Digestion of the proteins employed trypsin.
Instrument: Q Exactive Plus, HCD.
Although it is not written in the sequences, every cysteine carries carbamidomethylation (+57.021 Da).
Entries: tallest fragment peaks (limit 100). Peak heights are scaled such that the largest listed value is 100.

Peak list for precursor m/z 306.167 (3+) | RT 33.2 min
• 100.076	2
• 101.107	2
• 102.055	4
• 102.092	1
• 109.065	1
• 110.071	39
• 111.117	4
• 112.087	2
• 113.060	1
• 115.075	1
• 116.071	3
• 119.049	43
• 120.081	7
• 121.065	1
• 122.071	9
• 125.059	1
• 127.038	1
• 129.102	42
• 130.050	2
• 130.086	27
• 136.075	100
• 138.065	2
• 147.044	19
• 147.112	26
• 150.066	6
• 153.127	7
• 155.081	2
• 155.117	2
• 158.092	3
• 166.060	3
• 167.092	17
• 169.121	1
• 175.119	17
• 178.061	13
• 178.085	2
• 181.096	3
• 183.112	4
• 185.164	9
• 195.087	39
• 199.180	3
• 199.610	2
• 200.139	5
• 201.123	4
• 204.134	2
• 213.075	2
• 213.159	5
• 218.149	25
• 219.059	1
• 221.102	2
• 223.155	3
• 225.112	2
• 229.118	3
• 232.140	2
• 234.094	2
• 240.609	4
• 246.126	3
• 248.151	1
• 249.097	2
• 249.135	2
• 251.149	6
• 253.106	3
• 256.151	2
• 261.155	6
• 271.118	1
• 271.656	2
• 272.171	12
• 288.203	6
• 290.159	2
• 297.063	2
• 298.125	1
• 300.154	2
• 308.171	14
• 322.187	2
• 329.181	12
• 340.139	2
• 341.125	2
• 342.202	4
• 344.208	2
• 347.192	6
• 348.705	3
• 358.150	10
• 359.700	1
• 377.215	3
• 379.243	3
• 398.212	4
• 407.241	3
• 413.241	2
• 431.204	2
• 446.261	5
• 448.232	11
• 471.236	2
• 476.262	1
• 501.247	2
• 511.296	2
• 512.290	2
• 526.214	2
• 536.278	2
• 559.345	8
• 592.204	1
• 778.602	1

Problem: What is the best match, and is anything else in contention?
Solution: {"YGHLVEAK": "99%"}

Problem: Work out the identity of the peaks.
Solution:
101.107  imm K
102.055  imm E
110.071  imm H
129.102  y1-H2O
130.086  y1-NH3
136.075  imm Y
147.112  y1
200.139  y2-H2O
201.123  y2-NH3
218.149  y2
300.154  int VEA
308.171  int GHL
329.181  y3-H2O
340.139  b3-H2O
342.202  int LVE
347.192  y3
348.705  y6^2
358.150  b3
377.215  y7^2
407.241  int GHLV
413.241  int LVEA
446.261  y4
471.236  b4
559.345  y5

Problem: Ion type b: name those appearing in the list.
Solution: b3 and b4.

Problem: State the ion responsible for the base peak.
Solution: The signal at m/z 136.075 corresponds to imm Y, namely the immonium ion of tyrosine.

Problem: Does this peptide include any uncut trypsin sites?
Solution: No missed sites.